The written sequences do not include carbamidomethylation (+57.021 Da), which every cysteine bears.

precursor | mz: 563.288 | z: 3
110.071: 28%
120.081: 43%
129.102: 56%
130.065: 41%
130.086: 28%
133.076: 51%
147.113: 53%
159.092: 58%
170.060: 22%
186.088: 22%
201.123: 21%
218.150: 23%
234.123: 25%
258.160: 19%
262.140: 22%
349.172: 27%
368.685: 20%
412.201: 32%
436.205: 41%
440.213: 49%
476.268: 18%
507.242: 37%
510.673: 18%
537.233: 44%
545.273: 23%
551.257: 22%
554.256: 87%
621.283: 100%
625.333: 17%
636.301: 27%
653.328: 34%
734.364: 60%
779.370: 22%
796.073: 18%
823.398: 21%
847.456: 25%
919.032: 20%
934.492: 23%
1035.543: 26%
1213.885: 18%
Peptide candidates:
1. PLNDNVTSLLNASSDK [99%]
Modifications: none; Formula: C70H118N20O28; Monoisotopic mass: 1686.8424 Da; Backbone bonds with an ion: 12 of 15; Protein: Myosin-11 (MYH11, P35749); Protein positions: 598-613; Species: Homo sapiens; Order not fixed by the main ion series: P1-D4
Ion assignments: 147.113 = y(1), 262.140 = y(2), 349.172 = y(3), 436.205 = y(4), 507.242 = y(5), 621.283 = y(6), 734.364 = y(7), 847.456 = y(8), 934.492 = y(9), 1035.543 = y(10), 440.213 = b(4), 554.256 = b(5), 653.328 = b(6), 129.102 = y(1)-H2O, 130.086 = y(1)-NH3, 537.233 = b(5)-NH3, 636.301 = b(6)-NH3, 823.398 = b(8)-H2O, 625.333 = a(6), 186.088 = internal NA, 201.123 = internal VT

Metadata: The biological material was derived from Homo sapiens. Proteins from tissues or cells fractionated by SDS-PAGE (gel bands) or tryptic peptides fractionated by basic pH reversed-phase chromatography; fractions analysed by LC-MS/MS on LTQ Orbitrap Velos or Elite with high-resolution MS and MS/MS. Sample conditions: clinical group: histologically normal; time: adult; material: urinary bladder; extract: SDS-PAGE gel protein fractionation; method: gel fractionation, LTQ Orbitrap Elite; fraction: 05. Acquired with HCD fragmentation.